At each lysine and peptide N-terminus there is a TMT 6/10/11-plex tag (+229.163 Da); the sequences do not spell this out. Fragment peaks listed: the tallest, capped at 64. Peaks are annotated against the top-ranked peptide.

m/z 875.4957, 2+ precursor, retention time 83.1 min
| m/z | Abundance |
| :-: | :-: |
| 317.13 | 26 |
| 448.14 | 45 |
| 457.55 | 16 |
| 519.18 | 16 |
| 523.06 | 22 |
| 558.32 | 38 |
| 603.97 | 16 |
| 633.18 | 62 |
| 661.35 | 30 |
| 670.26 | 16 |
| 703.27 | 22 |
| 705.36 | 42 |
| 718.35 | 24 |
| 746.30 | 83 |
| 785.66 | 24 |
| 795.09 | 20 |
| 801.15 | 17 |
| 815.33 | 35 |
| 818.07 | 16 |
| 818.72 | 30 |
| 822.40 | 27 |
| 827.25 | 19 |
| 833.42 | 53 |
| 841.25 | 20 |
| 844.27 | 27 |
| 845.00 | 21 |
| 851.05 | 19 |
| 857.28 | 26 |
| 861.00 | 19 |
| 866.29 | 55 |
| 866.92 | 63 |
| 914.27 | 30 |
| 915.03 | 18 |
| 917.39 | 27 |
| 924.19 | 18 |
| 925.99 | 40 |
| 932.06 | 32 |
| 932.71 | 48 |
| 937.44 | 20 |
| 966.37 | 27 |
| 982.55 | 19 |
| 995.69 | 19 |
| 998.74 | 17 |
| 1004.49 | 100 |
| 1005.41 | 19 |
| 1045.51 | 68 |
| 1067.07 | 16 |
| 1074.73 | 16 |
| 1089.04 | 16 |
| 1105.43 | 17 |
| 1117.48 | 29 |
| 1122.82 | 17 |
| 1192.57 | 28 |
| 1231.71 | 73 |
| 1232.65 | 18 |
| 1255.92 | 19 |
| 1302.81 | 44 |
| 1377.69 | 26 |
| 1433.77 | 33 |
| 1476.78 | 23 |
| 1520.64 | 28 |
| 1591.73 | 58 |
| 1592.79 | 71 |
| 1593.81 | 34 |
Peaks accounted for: {"y(5)": 558.32, "y(6) +F": 705.36, "y(7) +L": 818.72, "y(8) +V": 917.39, "y(9) +S": 1004.49, "y(10) +L": 1117.48, "y(11) +N": 1231.71, "y(12) +A": 1302.81, "y(13) +M": 1433.77, "b(1) +S": 317.13, "b(2) +M": 448.14, "b(3) +A": 519.18, "b(4) +N": 633.18, "b(5) +L": 746.30, "b(6) +S": 833.42, "b(7) +V": 932.71, "b(8) +L": 1045.51, "b(9) +F": 1192.57, "b(11) +GQ": 1377.69, "b(12) +V": 1476.78, "b(6)-H2O": 815.33, "a(5)": 718.35, "parent-H2O++": 866.92, "y(9) 13C": 1005.41}
ID: SMANLSVLFGQVVR (firm, 99%)
Theoretical neutral mass: 1748.9810 Da
Precursor mass error: -2.4 ppm
Share of listed intensity explained: 51%
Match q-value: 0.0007
Protein: Mitochondrial potassium channel ATP-binding subunit (ABCB8, Q9NUT2)
Position in protein: 424-437
Species: Homo sapiens
Neutral mass: 1748.977 Da

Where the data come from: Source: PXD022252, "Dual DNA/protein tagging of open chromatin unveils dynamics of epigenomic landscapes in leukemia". The sample material stems from Homo sapiens. Sample details: material: nuclear lysate; extract: streptavidin enrichment of biotin-tagged chromatin proteins. Proteolysis: trypsin. MS/MS on LTQ Orbitrap, fragmentation by CID. The fragment scans are low resolution (about ±0.5 m/z).